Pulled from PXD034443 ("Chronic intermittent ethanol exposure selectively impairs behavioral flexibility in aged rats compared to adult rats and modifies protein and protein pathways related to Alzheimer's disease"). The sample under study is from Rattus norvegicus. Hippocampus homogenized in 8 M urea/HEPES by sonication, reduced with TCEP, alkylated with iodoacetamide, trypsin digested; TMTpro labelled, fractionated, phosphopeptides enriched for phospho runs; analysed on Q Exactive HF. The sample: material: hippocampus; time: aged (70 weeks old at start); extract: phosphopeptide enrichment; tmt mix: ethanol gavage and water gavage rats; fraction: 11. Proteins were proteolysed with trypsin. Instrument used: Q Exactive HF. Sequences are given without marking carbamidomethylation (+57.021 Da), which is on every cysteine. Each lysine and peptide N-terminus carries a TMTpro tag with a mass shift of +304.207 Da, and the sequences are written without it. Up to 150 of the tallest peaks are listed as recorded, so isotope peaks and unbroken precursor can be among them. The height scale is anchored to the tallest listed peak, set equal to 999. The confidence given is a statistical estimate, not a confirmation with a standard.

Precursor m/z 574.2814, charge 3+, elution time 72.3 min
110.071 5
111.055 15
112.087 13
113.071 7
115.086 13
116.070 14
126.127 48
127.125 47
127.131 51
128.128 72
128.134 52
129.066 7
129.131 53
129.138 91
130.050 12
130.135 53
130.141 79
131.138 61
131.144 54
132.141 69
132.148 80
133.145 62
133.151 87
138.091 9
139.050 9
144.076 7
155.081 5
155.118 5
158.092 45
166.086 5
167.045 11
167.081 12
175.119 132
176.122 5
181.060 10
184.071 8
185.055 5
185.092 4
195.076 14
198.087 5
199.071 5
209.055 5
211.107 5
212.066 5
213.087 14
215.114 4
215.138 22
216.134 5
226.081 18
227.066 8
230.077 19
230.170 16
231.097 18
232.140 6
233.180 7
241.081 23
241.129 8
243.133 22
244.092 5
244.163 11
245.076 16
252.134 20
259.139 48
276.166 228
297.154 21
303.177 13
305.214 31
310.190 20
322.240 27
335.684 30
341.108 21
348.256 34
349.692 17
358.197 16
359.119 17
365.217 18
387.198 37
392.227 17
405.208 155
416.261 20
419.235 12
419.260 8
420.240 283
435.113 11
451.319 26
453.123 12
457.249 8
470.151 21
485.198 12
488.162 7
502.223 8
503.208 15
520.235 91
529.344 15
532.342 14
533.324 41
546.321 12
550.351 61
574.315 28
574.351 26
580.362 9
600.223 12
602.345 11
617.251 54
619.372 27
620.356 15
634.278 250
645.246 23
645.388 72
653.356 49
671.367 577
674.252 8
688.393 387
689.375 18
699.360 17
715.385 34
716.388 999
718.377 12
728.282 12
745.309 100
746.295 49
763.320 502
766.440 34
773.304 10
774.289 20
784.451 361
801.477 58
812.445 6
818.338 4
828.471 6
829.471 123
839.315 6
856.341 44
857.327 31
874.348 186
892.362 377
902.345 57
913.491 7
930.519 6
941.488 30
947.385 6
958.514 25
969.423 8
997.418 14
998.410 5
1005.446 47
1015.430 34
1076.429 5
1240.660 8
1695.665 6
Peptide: DIS[-18.0106]NLEENDETR
Probability correct: 70%
Lower-ranked matches: none found
Precursor neutral mass: 1719.822 Da
Fragment ions: imm. R-17 = 112.087; tag reporter = 126.127; tag reporter = 127.125; tag reporter = 127.131; tag reporter = 128.128; tag reporter = 128.134; tag reporter = 129.131; tag reporter = 129.138; tag reporter = 130.135; tag reporter = 130.141; tag reporter = 131.138; tag reporter = 131.144; tag reporter = 132.141; tag reporter = 132.148; tag reporter = 133.145; tag reporter = 133.151; y_1-17 = 158.092; y_1 = 175.119; y_1 isotope = 176.122; S[-18.0106]N internal = 184.071; ET-18 internal = 213.087; LE-28 internal = 215.138; EN-18 internal = 226.081; DE-18 internal = 227.066; ND internal = 230.077; ET internal = 231.097; LE internal = 243.133; EN internal = 244.092; DE internal = 245.076; y_2-17 = 259.139; y_2 = 276.166; IS[-18.0106]N internal = 297.154; tag ion = 305.214; END-18 internal = 341.108; END internal = 359.119; y_3-18 = 387.198; y_3 = 405.208; b_1 = 420.240; EEND internal = 488.162; y_4-18 = 502.223; y_4-17 = 503.208; y_4 = 520.235; b_2 = 533.324; b_3 = 602.345; y_5-17 = 617.251; y_5 = 634.278; a_4 = 688.393; b_4-17 = 699.360; b_4 = 716.388; y_6-18 = 745.309; y_6-17 = 746.295; y_6 = 763.320; a_5 = 801.477; b_5-17 = 812.445; b_5 = 829.471; y_7-18 = 874.348; y_7 = 892.362; a_6 = 930.519; b_6-17 = 941.488; b_6 = 958.514; y_8 = 1005.446